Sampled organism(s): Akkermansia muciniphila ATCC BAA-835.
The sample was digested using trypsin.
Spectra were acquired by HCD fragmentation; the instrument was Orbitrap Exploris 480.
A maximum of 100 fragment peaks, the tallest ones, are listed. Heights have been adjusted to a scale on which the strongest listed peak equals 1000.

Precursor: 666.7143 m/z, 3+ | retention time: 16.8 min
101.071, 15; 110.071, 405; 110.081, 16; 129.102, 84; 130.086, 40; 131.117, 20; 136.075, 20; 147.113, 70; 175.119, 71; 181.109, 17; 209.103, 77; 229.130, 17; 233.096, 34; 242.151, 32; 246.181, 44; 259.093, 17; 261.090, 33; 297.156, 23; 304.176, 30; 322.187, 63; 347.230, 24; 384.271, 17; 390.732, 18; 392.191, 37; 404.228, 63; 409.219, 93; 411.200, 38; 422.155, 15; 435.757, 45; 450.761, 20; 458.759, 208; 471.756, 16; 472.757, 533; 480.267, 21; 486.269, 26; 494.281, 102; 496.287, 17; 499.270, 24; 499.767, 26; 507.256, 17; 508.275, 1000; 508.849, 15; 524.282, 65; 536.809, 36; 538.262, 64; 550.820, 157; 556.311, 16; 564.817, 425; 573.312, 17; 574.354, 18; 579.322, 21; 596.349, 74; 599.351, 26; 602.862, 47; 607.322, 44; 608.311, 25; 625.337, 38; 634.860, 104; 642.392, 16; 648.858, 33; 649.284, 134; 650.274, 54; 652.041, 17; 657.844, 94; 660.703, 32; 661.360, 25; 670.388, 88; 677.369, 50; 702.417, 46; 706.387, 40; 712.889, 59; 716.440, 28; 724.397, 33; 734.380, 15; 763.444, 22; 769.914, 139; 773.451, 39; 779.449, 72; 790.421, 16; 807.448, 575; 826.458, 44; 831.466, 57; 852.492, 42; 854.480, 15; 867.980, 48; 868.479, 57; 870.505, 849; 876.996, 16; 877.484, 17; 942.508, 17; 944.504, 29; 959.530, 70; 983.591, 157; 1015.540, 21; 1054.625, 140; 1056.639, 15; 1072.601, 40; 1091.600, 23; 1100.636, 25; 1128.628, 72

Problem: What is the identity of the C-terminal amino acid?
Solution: K, that is, lysine.

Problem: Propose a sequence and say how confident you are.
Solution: TREVLAHHAIPAGANLTVK
How sure: 99%

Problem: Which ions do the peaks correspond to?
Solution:
imm H	110.071
y1-H2O	129.102
y1-NH3	130.086
y1	147.113
internal AH-CO	181.109
internal AH	209.103
y2	246.181
internal PAGA	297.156
internal LAH	322.187
y3	347.230
b7++	404.228
internal PAGAN	411.200
y9++	435.757
b8++	472.757
b4	486.269
b9-H2O++	499.270
b9-NH3++	499.767
b9++	508.275
internal PAGANL	524.282
b10++	564.817
y5	574.354
y12++	596.349
b5	599.351
a6	642.392
b12++	648.858
precursor-H2O+++	660.703
b6	670.388
b13++	677.369
y7	702.417
b14++	712.889
b15++	769.914
y8	773.451
a7	779.449
b7-NH3	790.421
b7	807.448
b16++	826.458
y9-H2O	852.492
b17-H2O++	867.980
b17-H2O++ M+1	868.479
y9	870.505
b8	944.504
y10	983.591
b9	1015.540
y11	1054.625
a10	1100.636
b10	1128.628

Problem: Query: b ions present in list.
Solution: b4, b5, b6, b7, b8, b9, b10, b12, b13, b14, b15 and b16.

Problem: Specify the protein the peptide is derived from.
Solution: DNA-directed RNA polymerase subunit beta' (rpoC, B2UQY1), residues 1082 to 1100.

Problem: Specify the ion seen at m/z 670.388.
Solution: The peak at m/z 670.388 comes from b6, that is, the first 6 residues (TREVLA), charge 1+.

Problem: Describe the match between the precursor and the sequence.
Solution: m/z (calc) = 666.7130; error = +2.0 ppm.